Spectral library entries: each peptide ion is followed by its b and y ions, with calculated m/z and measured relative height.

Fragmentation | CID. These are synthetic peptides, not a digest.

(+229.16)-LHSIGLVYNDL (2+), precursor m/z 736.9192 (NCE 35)
247.129	1	y2
343.254	5	b1
361.172	3	y3
425.771	2	b6++
475.305	3	b7++
480.313	1	b2
524.235	1	y4
556.837	27	b8++
565.796	2	y10++
567.345	3	b3
613.858	21	b9++
623.304	21	y5
671.372	100	b10++
680.429	26	b4
850.535	3	b6
906.493	2	y8
949.603	6	b7
1112.667	11	b8
1130.584	2	y10
1226.709	1	b9

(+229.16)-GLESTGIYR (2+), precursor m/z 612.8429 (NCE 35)
175.119	6	y1
287.192	13	b1
338.182	7	y2
400.276	20	b2
451.266	4	y3
508.288	11	y4
529.318	58	b3
609.336	1	y5
616.350	4	b4
696.367	69	y6
717.398	13	b5
774.419	67	b6
825.410	25	y7
887.504	100	b7
938.494	12	y8
1050.567	50	b8

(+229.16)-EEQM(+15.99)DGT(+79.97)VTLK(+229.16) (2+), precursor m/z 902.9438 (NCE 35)
359.213	5	b1
376.276	36	y1
435.749	2	y5++
488.255	9	b2
489.360	9	y2
590.407	11	y3
616.314	11	b3
659.320	12	y9++
689.476	16	y4
723.841	1	y10++
763.349	2	b4
870.490	100	y5
878.376	22	b5
927.511	6	y6
1042.538	1	y7
1429.612	5	b10
1446.675	1	y10

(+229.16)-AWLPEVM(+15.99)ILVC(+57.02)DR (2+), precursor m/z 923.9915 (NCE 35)
301.207	12	b1
487.287	50	b2
600.371	100	b3
826.466	12	b5
1021.517	12	y8
1247.612	62	y10

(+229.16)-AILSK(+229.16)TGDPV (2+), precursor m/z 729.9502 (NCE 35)
301.207	1	b1
414.291	1	b2
486.336	1	b5++
527.375	1	b3
536.860	1	b6++
565.371	1	b7++
622.884	100	b8++
932.525	1	y7
1045.609	1	y8

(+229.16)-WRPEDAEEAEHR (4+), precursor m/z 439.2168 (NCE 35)
156.593	13	y2++
175.119	23	y1
221.114	4	y3++
256.632	24	y4++
286.679	7	b2++
312.178	100	y2
321.154	4	y5++
335.205	1	b3++
362.488	4	y9+++
385.675	3	y6++
394.839	6	y10+++
399.727	5	b4++
416.250	6	b1
421.194	18	y7++
441.220	1	y3
457.240	34	b5++
478.707	2	y8++
492.759	65	b6++
512.258	35	y4
527.249	17	b11+++
543.228	9	y9++
557.280	96	b7++
572.351	2	b2
591.755	5	y10++
621.801	94	b8++
641.300	8	y5
657.320	27	b9++
721.841	23	b10++

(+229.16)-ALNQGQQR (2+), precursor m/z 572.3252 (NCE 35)
175.119	43	y1
301.207	71	b1
414.291	86	b2
431.236	14	y3
488.258	43	y4
528.334	100	b3
616.316	29	y5
656.393	86	b4
713.414	86	b5
730.359	86	y6
841.473	100	b6
843.443	86	y7
969.531	71	b7

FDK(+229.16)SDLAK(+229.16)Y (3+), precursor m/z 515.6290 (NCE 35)
182.081	2	y1
263.103	7	b2
310.684	7	b3++
354.200	5	b4++
362.234	12	y4++
411.713	66	b5++
463.263	2	y6++
468.255	54	b6++
503.774	46	b7++
539.339	93	y2
610.376	100	y3
620.361	17	b3
641.892	12	y7++
682.403	12	b8++
699.406	2	y8++
707.393	5	b4
723.460	29	y4
822.419	15	b5
838.487	5	y5

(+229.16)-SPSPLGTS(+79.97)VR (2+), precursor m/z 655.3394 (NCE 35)
274.187	28	y2
317.202	18	b1
414.255	4	b2
441.186	7	y3
497.242	1	y9++
501.287	14	b3
542.233	3	y4
598.340	100	b4
599.255	9	y5
711.424	13	b5
712.339	6	y6
768.445	6	b6
809.392	10	y7
869.493	7	b7
896.424	8	y8
993.477	15	y9
1036.491	3	b8
1135.560	5	b9

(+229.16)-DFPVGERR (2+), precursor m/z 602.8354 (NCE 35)
175.119	13	y1
259.146	2	y4++
331.220	18	y2
345.197	100	b1
357.206	3	y6++
430.741	75	y7++
460.263	3	y3
492.266	11	b2
515.780	16	b7++
517.284	7	y4
589.318	26	b3
616.353	3	y5
688.387	6	b4
713.405	9	y6
745.408	5	b5
860.474	91	y7
874.451	33	b6
1030.552	75	b7

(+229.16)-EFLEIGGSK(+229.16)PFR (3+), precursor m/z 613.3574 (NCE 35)
175.119	1	y1
359.213	10	b1
388.753	2	y4++
419.240	12	y3
432.269	2	y5++
460.779	3	y6++
489.290	10	y7++
506.281	12	b2
545.832	100	y8++
619.365	11	b3
666.896	8	y10++
710.416	42	b9++
740.430	28	y11++
748.408	55	b4
758.942	1	b10++
776.498	2	y4
832.477	28	b11++
861.492	7	b5
863.530	2	y5
918.513	4	b6
920.552	3	y6
975.535	2	b7
977.573	10	y7
1062.567	3	b8
1090.657	3	y8
1219.700	1	y9

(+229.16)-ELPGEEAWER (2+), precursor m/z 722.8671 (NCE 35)
359.213	55	b1
472.297	55	b2
487.222	2	y8++
490.241	3	y3
543.764	4	y9++
561.278	38	y4
569.350	3	b3
626.371	5	b4
690.321	93	y5
755.414	22	b5
819.363	2	y6
876.385	7	y7
884.456	39	b6
955.493	32	b7
973.437	100	y8
1086.521	34	y9
1141.573	12	b8
1270.615	26	b9

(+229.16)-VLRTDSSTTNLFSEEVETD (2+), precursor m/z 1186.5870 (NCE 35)
442.323	3	b2
463.203	1	y4
592.246	4	y5
595.833	1	b9++
598.424	4	b3
652.854	12	b10++
699.471	2	b4
709.396	17	b11++
721.289	2	y6
782.930	27	b12++
808.321	5	y7
814.498	63	b5
826.446	11	b13++
890.968	24	b14++
901.530	4	b6
955.389	73	y8
965.929	2	y17++
988.562	7	b7
1005.023	100	b16++
1022.471	3	y18++
1068.473	5	y9
1069.544	82	b17++
1089.610	10	b8
1120.068	81	b18++
1190.658	3	b9
1283.564	1	y11
1304.701	19	b10
1417.785	36	b11
1471.643	1	y13
1558.676	8	y14
1564.853	45	b12
1651.885	9	b13
1780.928	12	b14
1909.970	7	b15
1930.851	2	y17